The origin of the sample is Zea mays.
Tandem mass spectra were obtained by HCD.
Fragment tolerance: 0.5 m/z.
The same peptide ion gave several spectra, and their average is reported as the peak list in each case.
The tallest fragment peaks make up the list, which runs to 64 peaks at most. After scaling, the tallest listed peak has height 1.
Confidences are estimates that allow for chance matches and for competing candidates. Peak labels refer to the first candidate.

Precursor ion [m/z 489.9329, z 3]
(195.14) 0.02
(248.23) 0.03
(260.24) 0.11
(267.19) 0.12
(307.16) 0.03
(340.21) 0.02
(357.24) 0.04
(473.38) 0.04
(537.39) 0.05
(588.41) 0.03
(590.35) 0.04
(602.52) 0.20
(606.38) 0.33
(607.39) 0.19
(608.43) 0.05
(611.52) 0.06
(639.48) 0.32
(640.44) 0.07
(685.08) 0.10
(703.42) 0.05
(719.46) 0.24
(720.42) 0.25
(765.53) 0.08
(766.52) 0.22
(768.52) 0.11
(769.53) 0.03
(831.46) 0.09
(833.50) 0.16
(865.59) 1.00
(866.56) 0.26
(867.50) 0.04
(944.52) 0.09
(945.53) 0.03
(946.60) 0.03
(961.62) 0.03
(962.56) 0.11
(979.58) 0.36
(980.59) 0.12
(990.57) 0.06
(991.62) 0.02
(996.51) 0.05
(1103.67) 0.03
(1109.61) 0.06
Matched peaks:
260.24	y2 +IK
639.48	y5 +HEI
768.52	y6 +E
865.59	y7 +P
979.58	y8 +N
611.52	y10++ +EI
685.08	y11++ +F
961.62	y8-H2O
962.56	y8-NH3
602.52	y10-H2O++
640.44	y5 isotope
769.53	y6 isotope
866.56	y7 isotope
980.59	y8 isotope
Matches:
- VFEINPEHEIIK (99%)
Mods: none | Molecular formula: C68H106N16O20 | Explained intensity: 54% | Residues the ladder does not order: E3-I4, H8-I10, I11-K12